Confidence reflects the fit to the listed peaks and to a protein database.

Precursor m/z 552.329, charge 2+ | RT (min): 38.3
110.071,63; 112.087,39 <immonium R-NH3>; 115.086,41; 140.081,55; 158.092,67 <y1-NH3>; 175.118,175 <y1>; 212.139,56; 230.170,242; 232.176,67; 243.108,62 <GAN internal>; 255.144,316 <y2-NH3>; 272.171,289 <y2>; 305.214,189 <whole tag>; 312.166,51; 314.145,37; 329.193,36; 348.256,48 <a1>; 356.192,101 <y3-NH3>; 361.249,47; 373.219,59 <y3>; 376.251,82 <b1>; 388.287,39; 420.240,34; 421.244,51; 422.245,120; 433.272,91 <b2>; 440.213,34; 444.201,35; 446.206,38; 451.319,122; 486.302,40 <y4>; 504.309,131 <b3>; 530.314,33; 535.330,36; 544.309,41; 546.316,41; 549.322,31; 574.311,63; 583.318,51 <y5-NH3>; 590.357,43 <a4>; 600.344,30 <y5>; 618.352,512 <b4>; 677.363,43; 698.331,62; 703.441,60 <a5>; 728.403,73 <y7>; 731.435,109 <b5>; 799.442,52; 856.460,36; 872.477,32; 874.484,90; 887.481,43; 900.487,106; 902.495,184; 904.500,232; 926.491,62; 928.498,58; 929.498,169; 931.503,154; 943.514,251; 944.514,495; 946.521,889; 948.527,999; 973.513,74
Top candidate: (+304.21)-AGANITPR
How sure: 0.99
Mods: a TMTpro tag on the N-terminus | Formula: C41[13C]7H83N13[15N]2O14 | Calculated mass: 1102.6419 Da | Protein's organism: Mus musculus | Neutral mass: 1102.643 Da

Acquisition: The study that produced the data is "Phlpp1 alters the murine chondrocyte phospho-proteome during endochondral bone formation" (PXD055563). In terms of species, the sample is from Mus musculus. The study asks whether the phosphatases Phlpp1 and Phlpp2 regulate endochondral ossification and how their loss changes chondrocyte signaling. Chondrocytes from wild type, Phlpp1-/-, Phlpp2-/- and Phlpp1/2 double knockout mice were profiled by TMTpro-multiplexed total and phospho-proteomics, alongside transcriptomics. Recorded for this sample: material: chondrocytes; extract: total protein (unenriched); fraction: 12. Protease: trypsin. Run on Orbitrap Fusion Lumos.